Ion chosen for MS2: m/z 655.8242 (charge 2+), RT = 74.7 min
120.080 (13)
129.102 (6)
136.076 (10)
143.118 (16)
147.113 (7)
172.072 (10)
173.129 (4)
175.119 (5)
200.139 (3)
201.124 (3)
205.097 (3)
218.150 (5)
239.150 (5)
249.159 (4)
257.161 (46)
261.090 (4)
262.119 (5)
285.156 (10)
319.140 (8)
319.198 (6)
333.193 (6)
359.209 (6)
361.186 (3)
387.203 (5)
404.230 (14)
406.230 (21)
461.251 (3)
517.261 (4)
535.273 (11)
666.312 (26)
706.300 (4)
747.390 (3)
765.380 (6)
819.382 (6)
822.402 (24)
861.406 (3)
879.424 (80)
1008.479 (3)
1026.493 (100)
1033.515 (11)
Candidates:
#1 GGGLFGGVMESTAK, probability 99%
Modified residues: none
Formula: C56H91N15O19S
Intensity explained: 79%
Cleavages seen: 11 of 13
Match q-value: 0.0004
Protein: Peptidase M41 FtsH extracellular domain-containing protein (g.2611, A0A1B6FCD8)
Location: 285-298
Precursor neutral mass: 1309.634 Da
Stretches of unproven order: none
Fragment assignments: [(120.080, "immonium F"), (129.102, "y(1)-H2O"), (147.113, "y(1)"), (172.072, "b(3)"), (200.139, "y(2)-H2O"), (201.124, "y(2)-NH3"), (205.097, "int. FG"), (218.150, "y(2)"), (257.161, "a(4)"), (261.090, "int. ME"), (262.119, "int. FGG"), (285.156, "b(4)"), (319.198, "y(3)"), (361.186, "int. FGGV"), (406.230, "y(4)"), (517.261, "y(5)-H2O"), (535.273, "y(5)"), (666.312, "y(6)"), (765.380, "y(7)"), (822.402, "y(8)"), (861.406, "y(9)-H2O"), (879.424, "y(9)"), (1008.479, "y(10)-H2O"), (1026.493, "y(10)")]

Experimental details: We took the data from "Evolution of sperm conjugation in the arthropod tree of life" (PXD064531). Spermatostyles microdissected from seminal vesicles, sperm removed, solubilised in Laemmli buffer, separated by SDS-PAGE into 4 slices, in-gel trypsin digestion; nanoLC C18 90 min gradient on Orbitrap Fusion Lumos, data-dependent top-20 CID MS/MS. Sample conditions: organism: Lepyronia quadrangularis; material: spermatostyles (pooled from several males); extract: SDS-PAGE gel slice, in-gel tryptic digest; fraction: gel slice 2. The protease here was trypsin. The instrument used was Orbitrap Fusion Lumos.